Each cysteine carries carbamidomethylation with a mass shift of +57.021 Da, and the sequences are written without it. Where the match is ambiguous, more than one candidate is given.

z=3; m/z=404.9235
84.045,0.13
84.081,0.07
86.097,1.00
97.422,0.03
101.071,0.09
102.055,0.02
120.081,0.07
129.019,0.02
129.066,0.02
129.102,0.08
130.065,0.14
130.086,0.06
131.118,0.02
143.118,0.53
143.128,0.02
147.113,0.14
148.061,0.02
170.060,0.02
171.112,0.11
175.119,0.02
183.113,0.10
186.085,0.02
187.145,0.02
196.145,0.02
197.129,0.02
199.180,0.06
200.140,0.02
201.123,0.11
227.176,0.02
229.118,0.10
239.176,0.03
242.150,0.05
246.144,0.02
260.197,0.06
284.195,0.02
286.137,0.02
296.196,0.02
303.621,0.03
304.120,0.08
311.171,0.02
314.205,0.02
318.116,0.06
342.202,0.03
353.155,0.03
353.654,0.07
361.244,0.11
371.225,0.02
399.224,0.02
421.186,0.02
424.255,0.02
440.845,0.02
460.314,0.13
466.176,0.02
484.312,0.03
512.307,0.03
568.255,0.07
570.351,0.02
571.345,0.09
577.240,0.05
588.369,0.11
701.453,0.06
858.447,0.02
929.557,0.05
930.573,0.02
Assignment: GILN(deam)LLQVTLK
Posterior probability: 0.99
Molecular formula: C56H101N13O16
Error: -0.2 ppm
Share of listed intensity explained: 76%
Observed mass: 1211.749 Da
Annotation: 84.045 = Q-NH3 immonium | 84.081 = K-NH3 immonium | 86.097 = L/I immonium | 101.071 = Q immonium | 129.102 = y1-H2O | 130.086 = y1-NH3 | 143.118 = a2 | 147.113 = y1 | 171.112 = b2 | 183.113 = internal VT-H2O | 199.180 = internal IL-CO | 201.123 = internal VT | 227.176 = internal IL | 229.118 = internal LN(deam) | 242.150 = internal LQ | 260.197 = y2 | 284.195 = b3 | 296.196 = internal VTL-H2O | 314.205 = internal VTL | 342.202 = internal ILN(deam) | 361.244 = y3 | 371.225 = a4 | 399.224 = b4 | 460.314 = y4 | 484.312 = a5 | 512.307 = b5 | 571.345 = y5-NH3 | 588.369 = y5 | 701.453 = y6 | 929.557 = y8 | 930.573 = y8+i

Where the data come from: Sampled organism(s): Xenopus tropicalis. Experimental condition: material: whole embryo lysate, soluble fraction; genotype: mink1 crispant; treatment: Cas9 with mink1 sgRNA injection; time: stage 11.5. The spectra were recorded on LTQ Orbitrap Elite.